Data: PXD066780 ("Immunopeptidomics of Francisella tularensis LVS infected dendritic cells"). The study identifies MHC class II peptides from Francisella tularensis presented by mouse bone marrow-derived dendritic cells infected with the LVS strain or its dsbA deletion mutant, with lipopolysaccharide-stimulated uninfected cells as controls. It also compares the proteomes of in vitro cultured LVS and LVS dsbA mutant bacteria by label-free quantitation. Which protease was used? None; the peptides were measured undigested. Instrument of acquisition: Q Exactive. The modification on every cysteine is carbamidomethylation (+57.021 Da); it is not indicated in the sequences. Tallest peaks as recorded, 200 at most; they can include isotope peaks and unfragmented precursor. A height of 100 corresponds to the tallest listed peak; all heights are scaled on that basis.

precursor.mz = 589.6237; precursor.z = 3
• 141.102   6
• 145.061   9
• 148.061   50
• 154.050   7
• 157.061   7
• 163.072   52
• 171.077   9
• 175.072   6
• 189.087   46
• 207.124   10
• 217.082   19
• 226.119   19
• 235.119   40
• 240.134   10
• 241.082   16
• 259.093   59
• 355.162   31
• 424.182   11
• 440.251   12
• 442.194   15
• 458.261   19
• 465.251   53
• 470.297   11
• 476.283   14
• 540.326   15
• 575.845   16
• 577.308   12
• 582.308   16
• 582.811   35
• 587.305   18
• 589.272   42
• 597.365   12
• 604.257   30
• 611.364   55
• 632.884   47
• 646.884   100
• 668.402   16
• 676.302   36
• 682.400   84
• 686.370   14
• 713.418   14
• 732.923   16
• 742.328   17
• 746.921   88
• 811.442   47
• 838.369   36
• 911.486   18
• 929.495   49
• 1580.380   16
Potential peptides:
1. SEKLEVKDPHPQESSG [0.90]
Mass error: +0.6 ppm; Explained intensity: 38%; Bonds covered: 7 of 15; Order not fixed by the main ion series: S1-E2, K3-L4, K7-D8, P9-H10, P11-S14, S15-G16
Identified fragments: y2-H2O at 145.061 | y2 at 163.072 | a2 at 189.087 | b2 at 217.082 | internal-PQE at 355.162 | b4-H2O at 440.251 | internal-PQES at 442.194 | b4 at 458.261 | b8++ at 465.251 | internal-KLEV at 470.297 | b10++ at 582.308 | b5 at 587.305 | internal-PHPQE at 589.272 | y6 at 604.257 | internal-PHPQES at 676.302 | b6 at 686.370 | y8 at 838.369 | b8-H2O at 911.486 | b8 at 929.495